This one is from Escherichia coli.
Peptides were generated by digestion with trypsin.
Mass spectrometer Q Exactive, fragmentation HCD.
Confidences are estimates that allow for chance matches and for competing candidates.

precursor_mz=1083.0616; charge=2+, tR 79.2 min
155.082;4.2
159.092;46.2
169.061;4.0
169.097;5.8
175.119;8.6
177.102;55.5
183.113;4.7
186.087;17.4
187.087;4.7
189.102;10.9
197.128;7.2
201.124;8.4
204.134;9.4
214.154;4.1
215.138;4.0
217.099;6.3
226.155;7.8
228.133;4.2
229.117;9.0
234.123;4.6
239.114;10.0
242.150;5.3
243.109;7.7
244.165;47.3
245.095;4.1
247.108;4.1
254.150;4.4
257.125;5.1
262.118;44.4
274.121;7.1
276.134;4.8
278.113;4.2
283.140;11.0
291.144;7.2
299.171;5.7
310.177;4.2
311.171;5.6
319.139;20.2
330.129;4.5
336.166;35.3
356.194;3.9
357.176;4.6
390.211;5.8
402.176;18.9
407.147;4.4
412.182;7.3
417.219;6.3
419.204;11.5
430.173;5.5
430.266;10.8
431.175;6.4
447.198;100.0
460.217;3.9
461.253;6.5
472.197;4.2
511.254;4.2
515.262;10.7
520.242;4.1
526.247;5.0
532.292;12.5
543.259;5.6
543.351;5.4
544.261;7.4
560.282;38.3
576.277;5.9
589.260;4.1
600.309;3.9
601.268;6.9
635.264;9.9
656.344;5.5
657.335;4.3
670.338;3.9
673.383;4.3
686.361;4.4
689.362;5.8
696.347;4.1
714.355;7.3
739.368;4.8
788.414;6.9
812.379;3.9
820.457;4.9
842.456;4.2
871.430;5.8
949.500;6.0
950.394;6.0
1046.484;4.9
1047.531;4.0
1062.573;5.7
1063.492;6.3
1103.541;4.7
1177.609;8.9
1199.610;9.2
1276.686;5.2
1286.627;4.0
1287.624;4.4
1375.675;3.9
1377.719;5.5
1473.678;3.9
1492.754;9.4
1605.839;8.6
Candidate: (cam)-FGGQILDTVDIENYISVPK, more likely than not
Measured neutral mass: 2164.109 Da
Annotated peaks:
| m/z | ion |
|---|---|
| 177.102 | a1+ |
| 183.113 | int(TV-H2O) |
| 186.087 | int(GQ) |
| 197.128 | int(VP) |
| 201.124 | int(TV) |
| 214.154 | int(QI-CO) |
| 226.155 | y2-H2O+ |
| 229.117 | int(LD) |
| 234.123 | a2+ |
| 242.150 | int(QI) |
| 243.109 | int(GGQ) |
| 244.165 | y2+ |
| 262.118 | b2+ |
| 278.113 | int(NY) |
| 291.144 | a3+ |
| 299.171 | int(GQI) |
| 319.139 | b3+ |
| 356.194 | int(GGQI) |
| 357.176 | int(IEN) |
| 419.204 | a4+ |
| 430.173 | b4-NH3+ |
| 430.266 | y4+ |
| 431.175 | int(DTVD) |
| 447.198 | b4+ |
| 520.242 | int(IENY) |
| 532.292 | a5+ |
| 543.259 | b5-NH3+ |
| 543.351 | y5+ |
| 560.282 | b5+ |
| 656.344 | b6-NH3+ |
| 689.362 | y12++ |
| 820.457 | y7+ |
| 871.430 | b8-H2O+ |
| 949.500 | y8+ |
| 1062.573 | y9+ |
| 1103.541 | b10+ |
| 1177.609 | y10+ |
| 1276.686 | y11+ |
| 1377.719 | y12+ |
| 1492.754 | y13+ |
| 1605.839 | y14+ |